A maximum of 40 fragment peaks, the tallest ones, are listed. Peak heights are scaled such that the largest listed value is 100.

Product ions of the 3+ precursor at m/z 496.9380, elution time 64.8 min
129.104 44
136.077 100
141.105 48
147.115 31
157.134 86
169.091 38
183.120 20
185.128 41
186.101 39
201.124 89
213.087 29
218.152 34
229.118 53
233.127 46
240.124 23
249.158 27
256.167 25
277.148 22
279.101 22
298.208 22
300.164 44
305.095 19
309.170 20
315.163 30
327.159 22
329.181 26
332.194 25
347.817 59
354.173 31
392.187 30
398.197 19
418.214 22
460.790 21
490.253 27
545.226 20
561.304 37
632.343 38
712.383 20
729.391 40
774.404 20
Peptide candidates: {"ALLYDLAPAASANAK": "99%"}
PTMs: none
Molecular formula: C67H109N17O21
Calculated monoisotopic mass: 1487.7984 Da
Error: -4.2 ppm
Matched intensity: 49%
From protein: Zn-dependent oligopeptidases (Cgl2301, Q8NNA3)
Location: 287-301
Measured neutral mass: 1487.792 Da
Labelled peaks: 129.104 y1-H2O; 136.077 imm. Y; 147.115 y1; 157.134 a2; 185.128 b2; 201.124 y2-NH3; 218.152 y2; 229.118 int DL; 298.208 b3; 315.163 y3-NH3; 332.194 y3; 490.253 y5; 561.304 y6; 632.343 y7; 729.391 y8

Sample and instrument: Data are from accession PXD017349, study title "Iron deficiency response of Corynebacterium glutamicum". Source organism: Corynebacterium glutamicum ATCC 13032. Proteins were subjected to digestion with trypsin. Measurements were performed with TripleTOF 6600 as the instrument.